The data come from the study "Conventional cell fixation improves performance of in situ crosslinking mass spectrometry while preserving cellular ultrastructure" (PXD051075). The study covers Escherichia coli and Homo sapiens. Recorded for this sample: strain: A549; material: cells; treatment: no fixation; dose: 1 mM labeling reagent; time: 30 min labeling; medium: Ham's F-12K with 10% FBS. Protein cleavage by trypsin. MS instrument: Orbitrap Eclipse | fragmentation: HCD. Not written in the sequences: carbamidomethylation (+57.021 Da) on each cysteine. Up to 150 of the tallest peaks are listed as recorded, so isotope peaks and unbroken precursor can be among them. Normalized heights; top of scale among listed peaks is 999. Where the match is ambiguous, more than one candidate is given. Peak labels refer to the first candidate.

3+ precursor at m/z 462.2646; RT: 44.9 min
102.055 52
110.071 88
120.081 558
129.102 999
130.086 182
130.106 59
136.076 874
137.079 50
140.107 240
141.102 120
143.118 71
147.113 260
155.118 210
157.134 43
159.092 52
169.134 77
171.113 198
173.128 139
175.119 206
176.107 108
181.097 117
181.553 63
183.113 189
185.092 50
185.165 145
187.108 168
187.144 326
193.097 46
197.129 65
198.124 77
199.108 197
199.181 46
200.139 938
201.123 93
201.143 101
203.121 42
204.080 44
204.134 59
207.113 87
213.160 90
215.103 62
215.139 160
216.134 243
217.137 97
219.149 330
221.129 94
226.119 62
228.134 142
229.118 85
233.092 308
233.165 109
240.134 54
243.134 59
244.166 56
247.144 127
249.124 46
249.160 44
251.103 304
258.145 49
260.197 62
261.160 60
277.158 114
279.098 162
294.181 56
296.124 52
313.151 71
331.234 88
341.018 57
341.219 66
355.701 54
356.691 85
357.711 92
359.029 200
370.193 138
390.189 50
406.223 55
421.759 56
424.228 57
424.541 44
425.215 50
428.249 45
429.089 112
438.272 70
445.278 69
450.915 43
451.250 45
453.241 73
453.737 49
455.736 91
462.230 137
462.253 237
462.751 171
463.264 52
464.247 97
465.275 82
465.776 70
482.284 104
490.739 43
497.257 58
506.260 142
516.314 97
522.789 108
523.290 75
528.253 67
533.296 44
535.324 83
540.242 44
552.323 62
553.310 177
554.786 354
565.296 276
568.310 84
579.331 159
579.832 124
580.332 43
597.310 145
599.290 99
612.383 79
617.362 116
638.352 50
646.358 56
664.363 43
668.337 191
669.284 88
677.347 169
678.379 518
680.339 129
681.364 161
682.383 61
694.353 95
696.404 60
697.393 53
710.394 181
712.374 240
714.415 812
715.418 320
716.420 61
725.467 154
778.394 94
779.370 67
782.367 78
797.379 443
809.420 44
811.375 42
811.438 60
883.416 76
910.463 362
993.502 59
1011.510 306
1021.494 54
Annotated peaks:
147.113	y1
331.234	y2
445.278	y3
516.314	y4
617.362	y5
714.415	y6
357.711	y6 2+
421.759	y7 2+
465.275	y8 2+
522.789	y9 2+
579.331	y10 2+
228.134	b2
341.219	b3
129.102	y1-H2O
130.086	y1-NH3
428.249	y3-NH3
696.404	y6-H2O
697.393	y6-NH3
200.139	a2
130.106	y1-H2O 13C
201.143	a2 13C
465.776	y8 2+ 13C
523.290	y9 2+ 13C
579.832	y10 2+ 13C
580.332	y10 2+ 13C2
715.418	y6 13C
716.420	y6 13C2
Possible sequences:
- NILDSKPTANK(+56.03)K 0.90
Mods: propionylation on K11
Elemental formula: C60H105N17O20
Calculated mass: 1383.7722 Da
Mass error: -0.2 ppm
Share of listed intensity explained: 25%
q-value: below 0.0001
Source protein: Coronin-1C (CORO1C, Q9ULV4)
Protein's organism: Homo sapiens
Measured neutral mass: 1383.772 Da
Stretches of unproven order: N1-I2